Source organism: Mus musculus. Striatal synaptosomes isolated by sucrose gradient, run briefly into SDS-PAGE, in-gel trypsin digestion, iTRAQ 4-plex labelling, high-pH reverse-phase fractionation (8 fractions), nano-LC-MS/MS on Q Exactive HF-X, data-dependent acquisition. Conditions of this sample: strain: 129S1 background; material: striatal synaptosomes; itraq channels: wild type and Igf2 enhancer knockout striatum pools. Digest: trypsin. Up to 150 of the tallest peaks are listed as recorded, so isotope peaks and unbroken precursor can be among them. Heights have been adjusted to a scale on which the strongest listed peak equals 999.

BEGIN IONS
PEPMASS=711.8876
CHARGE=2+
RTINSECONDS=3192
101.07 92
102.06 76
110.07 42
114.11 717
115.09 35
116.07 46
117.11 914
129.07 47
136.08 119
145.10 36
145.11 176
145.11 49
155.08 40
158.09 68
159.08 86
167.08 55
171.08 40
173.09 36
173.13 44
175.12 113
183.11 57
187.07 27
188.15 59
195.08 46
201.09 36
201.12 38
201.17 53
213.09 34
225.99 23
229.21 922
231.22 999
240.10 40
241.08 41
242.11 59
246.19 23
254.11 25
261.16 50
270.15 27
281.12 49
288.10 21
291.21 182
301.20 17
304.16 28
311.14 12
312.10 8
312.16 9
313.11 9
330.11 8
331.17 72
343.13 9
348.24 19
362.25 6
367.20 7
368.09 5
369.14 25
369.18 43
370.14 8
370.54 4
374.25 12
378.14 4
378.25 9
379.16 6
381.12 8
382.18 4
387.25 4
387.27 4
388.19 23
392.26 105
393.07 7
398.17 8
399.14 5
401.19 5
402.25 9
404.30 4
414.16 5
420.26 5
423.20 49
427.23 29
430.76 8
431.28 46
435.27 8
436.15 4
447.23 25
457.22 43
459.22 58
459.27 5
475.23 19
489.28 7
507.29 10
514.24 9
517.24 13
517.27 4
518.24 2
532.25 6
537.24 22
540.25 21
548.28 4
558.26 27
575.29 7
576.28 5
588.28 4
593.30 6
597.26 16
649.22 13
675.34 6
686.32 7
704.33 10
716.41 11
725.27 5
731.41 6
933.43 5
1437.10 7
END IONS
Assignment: (itraq4)-ADGSTQVIDTK(itraq4) 90%
Calculated monoisotopic mass: 1421.7606 Da
Precursor mass error: +0.1 ppm
Backbone bonds with an ion: 8 of 10
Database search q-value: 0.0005
From protein: Dihydrolipoyl dehydrogenase, mitochondrial (Dld, O08749)
Protein positions: 167-177
Taxon: Mus musculus
Interpreted peaks: 117.11 (reporter), 114.11 (reporter), 291.21 (y1), 145.11 (intact tag), 392.26 (y2), 101.07 (immonium Q), 331.17 (b2), 188.15 (a1), 457.22 (b4-18), 558.26 (b5-18), 447.23 (a4), 388.19 (b3), 475.23 (b4), 374.25 (y2-18), 507.29 (y3), 704.33 (b6), 686.32 (b6-18), 489.28 (y3-18), 576.28 (b5), 548.28 (a5)